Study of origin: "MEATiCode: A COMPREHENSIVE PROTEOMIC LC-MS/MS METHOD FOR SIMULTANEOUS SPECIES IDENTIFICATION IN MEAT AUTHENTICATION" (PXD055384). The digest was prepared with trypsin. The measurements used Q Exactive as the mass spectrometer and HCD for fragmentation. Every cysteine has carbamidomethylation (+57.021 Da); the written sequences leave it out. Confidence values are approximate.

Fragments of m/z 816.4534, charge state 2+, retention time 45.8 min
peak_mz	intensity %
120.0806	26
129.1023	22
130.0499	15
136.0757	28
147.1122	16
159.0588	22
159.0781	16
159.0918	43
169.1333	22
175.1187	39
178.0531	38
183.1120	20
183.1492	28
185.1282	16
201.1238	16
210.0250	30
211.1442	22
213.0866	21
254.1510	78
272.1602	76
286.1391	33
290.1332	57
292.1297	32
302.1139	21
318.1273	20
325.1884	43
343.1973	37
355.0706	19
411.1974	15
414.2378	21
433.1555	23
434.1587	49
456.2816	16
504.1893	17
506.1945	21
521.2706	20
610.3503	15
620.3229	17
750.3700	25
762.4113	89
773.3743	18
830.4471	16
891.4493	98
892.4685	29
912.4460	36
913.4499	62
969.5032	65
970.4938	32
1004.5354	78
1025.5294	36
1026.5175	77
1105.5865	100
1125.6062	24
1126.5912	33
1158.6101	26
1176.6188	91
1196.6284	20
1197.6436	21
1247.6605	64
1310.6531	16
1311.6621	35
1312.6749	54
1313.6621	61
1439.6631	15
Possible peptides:
1) ISALAATLEGALSSTAR 99%
Modifications: none; Elemental formula: C69H122N20O25; Calculated mass: 1630.8890 Da; Precursor error: +2.0 ppm; Bonds covered: 10 of 16; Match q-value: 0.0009; Precursor neutral mass: 1630.892 Da; Order not fixed by the main ion series: I1-S2, G10-L12, S13-A16
Peaks accounted for:
  1105.59 y11
  891.45 y9
  1176.62 y12
  762.41 y8
  254.15 b3-H2O
  1004.54 y10
  272.16 b3
  1247.66 y13
  175.12 y1
  343.20 int. SALA
  1158.61 y12-H2O
  183.11 b2-H2O
  521.27 y5
  456.28 b5
  201.12 b2
  610.35 b7-H2O